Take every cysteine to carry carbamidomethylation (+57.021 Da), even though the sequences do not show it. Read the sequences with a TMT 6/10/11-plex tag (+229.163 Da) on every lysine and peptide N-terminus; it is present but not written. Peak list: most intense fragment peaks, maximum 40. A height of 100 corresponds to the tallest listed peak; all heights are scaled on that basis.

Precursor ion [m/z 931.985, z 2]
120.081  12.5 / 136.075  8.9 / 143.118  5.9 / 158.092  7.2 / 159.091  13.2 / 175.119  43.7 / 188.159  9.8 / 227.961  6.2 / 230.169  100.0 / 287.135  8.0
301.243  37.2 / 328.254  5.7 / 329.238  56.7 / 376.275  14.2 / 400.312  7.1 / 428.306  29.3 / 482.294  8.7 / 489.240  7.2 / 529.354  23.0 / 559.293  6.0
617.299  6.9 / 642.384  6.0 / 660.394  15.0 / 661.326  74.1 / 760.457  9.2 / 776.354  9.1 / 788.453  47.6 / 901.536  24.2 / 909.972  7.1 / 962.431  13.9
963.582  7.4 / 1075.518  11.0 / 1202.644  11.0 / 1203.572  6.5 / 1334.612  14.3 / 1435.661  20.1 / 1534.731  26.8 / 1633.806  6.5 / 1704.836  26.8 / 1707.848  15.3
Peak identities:
  175.119 y1 +R
  489.240 y4 +GQE
  661.326 y6 +TA
  776.354 y7 +D
  962.431 y8 +W
  1075.518 y9 +I
  1203.572 y10 +Q
  1334.612 y11 +M
  1435.661 y12 +T
  1534.731 y13 +V
  329.238 b1 +V
  428.306 b2 +V
  529.354 b3 +T
  660.394 b4 +M
  788.453 b5 +Q
  901.536 b6 +I
  1202.644 b8 +WD
  158.092 y1-NH3
  287.135 y2-NH3
  642.384 b4-H2O
  301.243 a1
  400.312 a2
  760.457 a5
  159.091 W immonium
  230.169 intact tag
Possible peptides:
1. VVTMQIWDTAGQER (99%)
PTMs: only the fixed ones | Formula: C78[13C]4H132N21[15N]O25S | Calculated monoisotopic mass: 1861.9559 Da | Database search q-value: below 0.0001 | Source protein: Ras-related protein Rab7 (Rab7, O76742) | Organism: Drosophila melanogaster | Observed mass: 1861.955 Da

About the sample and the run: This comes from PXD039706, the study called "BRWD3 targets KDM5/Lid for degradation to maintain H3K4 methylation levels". The sample was taken from Drosophila melanogaster. Sample details: material: embryos; time: 18-24 h after egg laying; extract: anti-HA immunoprecipitation; mixed conditions: BRWD3-HA IP and Oregon-R control IP, 3 replicates each. The proteins underwent trypsin digestion. MS instrument: Orbitrap Fusion | fragmentation: HCD.